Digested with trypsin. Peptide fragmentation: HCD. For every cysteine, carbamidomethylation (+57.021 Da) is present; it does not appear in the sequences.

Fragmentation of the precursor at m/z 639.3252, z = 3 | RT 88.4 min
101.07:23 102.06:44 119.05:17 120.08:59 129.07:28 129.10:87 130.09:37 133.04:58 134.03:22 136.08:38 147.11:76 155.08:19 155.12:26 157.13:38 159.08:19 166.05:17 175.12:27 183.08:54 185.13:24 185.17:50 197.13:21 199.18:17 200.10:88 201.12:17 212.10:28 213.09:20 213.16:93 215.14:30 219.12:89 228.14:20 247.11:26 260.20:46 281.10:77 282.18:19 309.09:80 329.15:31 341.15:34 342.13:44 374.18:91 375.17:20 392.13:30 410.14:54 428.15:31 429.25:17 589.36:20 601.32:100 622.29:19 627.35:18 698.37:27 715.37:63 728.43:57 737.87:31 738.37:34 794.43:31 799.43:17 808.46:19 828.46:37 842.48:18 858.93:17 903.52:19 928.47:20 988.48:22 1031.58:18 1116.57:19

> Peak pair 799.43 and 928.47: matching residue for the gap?
The two peaks differ by 129.04; this matches glutamate (E), residue mass 129.04.

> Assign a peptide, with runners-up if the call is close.
KAQELGATECLNPQ[Deamidated]DLK - 98%

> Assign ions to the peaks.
{"y1+": 147.11, "y2+": 260.20, "y5+": 601.32, "y6+": 715.37, "y7+": 828.46, "y8+": 988.48, "b6+": 627.35, "b8+": 799.43, "b9+": 928.47, "y1-H2O+": 129.10, "y1-NH3+": 130.09, "immonium Q": 101.07, "immonium E": 102.06, "immonium C(cam)": 133.04}

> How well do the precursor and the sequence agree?
That is an error of +9.4 ppm, since the calculated m/z is 639.3192.

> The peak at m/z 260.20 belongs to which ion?
m/z 260.20 = y2+; the last 2 residues (LK), charge 1+.